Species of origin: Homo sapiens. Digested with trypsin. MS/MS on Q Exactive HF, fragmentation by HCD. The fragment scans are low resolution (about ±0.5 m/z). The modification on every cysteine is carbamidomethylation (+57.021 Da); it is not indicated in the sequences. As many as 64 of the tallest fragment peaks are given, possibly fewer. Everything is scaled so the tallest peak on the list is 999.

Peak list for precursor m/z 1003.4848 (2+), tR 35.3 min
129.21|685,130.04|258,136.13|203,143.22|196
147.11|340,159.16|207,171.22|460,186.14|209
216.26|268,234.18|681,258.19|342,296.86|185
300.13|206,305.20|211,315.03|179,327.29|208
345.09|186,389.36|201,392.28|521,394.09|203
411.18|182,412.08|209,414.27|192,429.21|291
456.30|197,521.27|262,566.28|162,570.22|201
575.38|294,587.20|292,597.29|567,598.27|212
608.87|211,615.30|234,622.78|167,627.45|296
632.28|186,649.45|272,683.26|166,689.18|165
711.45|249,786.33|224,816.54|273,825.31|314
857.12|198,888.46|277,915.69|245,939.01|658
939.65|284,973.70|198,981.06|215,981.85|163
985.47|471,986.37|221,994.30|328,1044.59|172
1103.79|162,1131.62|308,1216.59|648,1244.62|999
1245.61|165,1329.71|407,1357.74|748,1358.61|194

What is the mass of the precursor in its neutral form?
2004.955 Da. Working: subtract the proton mass 1.00728 from the m/z, then multiply by 2.

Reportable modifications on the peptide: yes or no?
Modifications to report: none.

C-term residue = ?
Lysine, K.

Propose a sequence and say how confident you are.
  VAADGESREESLIQESASK [0.99]

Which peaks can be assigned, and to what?
129.21 [y1-H2O] | 143.22 [a2] | 147.11 [y1] | 171.22 [b2] | 216.26 [y2-H2O] | 234.18 [y2] | 305.20 [y3] | 392.28 [y4] | 414.27 [b5] | 521.27 [y5] | 566.28 [b11 2+] | 632.28 [y6-NH3] | 649.45 [y6] | 689.18 [y12 2+] | 786.33 [b8] | 825.31 [y15 2+] | 994.30 [precursor-H2O 2+] | 1044.59 [b10] | 1131.62 [b11] | 1244.62 [b12] | 1245.61 [b12 isotope] | 1357.74 [b13] | 1358.61 [b13 isotope]

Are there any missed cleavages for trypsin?
The missed-cleavage count is 1, with no cut after R8.

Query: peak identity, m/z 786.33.
The ion at m/z 786.33 is b8, corresponding to the first 8 residues (VAADGESR), charge 1+.

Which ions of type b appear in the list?
b2, b5, b8, b10, b11, b12 and b13.

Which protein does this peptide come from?
Protein bicaudal D homolog 2 (BICD2, Q8TD16), residues 92 to 110.